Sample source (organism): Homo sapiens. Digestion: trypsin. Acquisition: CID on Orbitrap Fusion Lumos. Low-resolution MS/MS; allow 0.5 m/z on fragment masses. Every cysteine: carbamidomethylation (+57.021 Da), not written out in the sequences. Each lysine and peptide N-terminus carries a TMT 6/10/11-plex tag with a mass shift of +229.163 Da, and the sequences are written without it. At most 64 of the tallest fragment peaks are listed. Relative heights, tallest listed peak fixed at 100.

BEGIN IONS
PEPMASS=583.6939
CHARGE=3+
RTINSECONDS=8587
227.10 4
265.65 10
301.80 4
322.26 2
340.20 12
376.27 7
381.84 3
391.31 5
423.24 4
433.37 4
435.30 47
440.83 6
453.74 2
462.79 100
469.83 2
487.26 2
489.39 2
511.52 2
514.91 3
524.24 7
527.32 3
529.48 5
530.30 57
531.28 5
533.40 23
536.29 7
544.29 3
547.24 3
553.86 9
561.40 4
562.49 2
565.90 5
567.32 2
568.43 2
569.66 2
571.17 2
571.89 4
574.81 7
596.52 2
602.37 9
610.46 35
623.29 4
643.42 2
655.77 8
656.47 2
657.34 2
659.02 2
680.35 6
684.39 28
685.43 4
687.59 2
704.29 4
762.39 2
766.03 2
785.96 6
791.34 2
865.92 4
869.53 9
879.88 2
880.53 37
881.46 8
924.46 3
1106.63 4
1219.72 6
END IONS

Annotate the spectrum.
376.27: y1
433.37: y2
530.30: y3
265.65: y3++
643.42: y4
322.26: y4++
869.53: y6
435.30: y6++
533.40: y8++
684.39: b5
391.31: b6++
880.53: b7
440.83: b7++
1106.63: b9
553.86: b9++
1219.72: b10
610.46: b10++
567.32: b4-H2O
656.47: a5
531.28: y3 isotope
685.43: b5 isotope
881.46: b7 isotope

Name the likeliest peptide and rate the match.
NAGLVPVPELPGK [confident, 99%]

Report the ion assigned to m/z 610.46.
The ion observed at m/z 610.46 is b10++. It represents the first 10 residues (NAGLVPVPEL), charge 2+.

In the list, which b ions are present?
b5, b6, b7, b9 and b10.

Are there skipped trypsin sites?
No missed sites.

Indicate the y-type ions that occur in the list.
y1, y2, y3, y4, y6 and y8.